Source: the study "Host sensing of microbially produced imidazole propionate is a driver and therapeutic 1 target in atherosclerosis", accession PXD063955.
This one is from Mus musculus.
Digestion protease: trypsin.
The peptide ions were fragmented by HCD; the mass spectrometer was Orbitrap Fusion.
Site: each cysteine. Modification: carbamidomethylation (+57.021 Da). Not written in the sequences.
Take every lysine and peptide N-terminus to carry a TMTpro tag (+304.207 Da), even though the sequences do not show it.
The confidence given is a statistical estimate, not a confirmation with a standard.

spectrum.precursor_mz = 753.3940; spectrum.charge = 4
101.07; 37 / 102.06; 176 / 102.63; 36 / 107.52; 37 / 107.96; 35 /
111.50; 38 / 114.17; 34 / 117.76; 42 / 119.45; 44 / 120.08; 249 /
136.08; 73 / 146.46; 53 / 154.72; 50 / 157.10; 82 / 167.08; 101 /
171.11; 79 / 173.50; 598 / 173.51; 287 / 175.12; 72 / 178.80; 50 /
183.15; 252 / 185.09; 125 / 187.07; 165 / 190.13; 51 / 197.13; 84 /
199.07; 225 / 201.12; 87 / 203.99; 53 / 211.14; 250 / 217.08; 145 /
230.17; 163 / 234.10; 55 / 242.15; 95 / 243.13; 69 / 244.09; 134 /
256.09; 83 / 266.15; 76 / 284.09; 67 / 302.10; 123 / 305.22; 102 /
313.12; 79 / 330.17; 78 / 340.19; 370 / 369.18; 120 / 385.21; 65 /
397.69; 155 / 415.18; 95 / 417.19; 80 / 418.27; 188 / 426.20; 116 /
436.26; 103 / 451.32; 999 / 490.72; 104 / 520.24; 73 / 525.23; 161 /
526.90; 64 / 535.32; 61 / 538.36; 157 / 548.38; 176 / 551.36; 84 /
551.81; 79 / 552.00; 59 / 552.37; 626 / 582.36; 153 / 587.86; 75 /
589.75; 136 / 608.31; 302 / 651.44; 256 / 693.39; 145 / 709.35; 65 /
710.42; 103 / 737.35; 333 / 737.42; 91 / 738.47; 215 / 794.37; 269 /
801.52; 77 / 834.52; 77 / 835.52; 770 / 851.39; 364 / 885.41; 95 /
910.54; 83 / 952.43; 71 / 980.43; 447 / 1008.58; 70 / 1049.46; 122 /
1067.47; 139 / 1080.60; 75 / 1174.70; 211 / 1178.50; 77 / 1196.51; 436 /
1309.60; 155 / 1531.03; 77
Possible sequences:
1. MGDEGGESELLGEDLPLEPSVTK (confidence 99%)
Modified residues: only the fixed ones
Calculated mass: 3009.5349 Da
Error: +4.0 ppm
Matched intensity: 64%
Backbone bonds with an ion: 15 of 22
Protein match: C-Jun-amino-terminal kinase-interacting protein 4 (Spag9, Q58A65)
Location: 1283-1305
Species: Mus musculus
Order not fixed by the main ion series: G2-D3, L11-L15, P16-E18
Fragment assignments:
102.06 → immonium E
157.10 → internal PS-CO
167.08 → internal PS-H2O
171.11 → internal LG
183.15 → internal LP-CO
185.09 → internal PS
187.07 → internal EG
199.07 → internal ES-H2O
201.12 → internal VT
211.14 → internal LP
217.08 → internal ES
243.13 → internal EL
244.09 → internal EGG
284.09 → internal GDE-H2O
302.10 → internal GDE
305.22 → intact tag
330.17 → internal SEL
340.19 → internal PLE
385.21 → internal PSVT
415.18 → internal LGED
418.27 → y5++
436.26 → b1
451.32 → y1
552.37 → y2
587.86 → y8++
608.31 → b3
651.44 → y3
693.39 → y10-NH3++
709.35 → a4
737.35 → b4
738.47 → y4
794.37 → b5
835.52 → y5
851.39 → b6
980.43 → b7
1049.46 → b8-H2O
1067.47 → b8
1174.70 → y8
1178.50 → b9-H2O
1196.51 → b9
1309.60 → b10